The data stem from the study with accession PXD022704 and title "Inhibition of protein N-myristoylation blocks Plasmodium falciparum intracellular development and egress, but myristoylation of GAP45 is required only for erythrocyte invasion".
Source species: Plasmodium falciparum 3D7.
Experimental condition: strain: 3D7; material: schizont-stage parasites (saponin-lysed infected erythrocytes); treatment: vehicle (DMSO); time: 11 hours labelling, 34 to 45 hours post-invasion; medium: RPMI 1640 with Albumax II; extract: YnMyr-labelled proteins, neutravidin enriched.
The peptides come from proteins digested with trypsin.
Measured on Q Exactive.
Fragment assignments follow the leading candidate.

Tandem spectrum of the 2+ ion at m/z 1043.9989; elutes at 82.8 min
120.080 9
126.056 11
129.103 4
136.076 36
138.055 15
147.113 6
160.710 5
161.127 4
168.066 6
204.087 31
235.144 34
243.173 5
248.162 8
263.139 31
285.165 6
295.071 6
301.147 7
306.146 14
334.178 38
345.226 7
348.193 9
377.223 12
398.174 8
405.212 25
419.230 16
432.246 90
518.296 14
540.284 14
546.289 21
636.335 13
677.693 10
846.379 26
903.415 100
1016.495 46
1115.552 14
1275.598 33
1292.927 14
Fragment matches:
y1+ +K	147.113
y2+ +T	248.162
y4+ +PS	432.246
y5+ +N	546.289
y8+ +GNE	846.379
y9+ +G	903.415
y10+ +L	1016.495
y11+ +V	1115.552
y12+ +C[+57.0215]	1275.598
b2+ +YV	263.139
b3+ +A	334.178
b4+ +A	405.212
y1-H2O+	129.103
a2+	235.144
internal-AAY	306.146
internal-AYL	348.193
internal-AAYL	419.230
imm(Y)	136.076
Sequences that fit:
1. YVAAYLMC[+57.0215]VLGGNENPSTK, 0.98
PTMs: carbamidomethylation on C8; Calculated mass: 2085.9863 Da; Mass error: -1.5 ppm; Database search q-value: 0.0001; Species: Plasmodium falciparum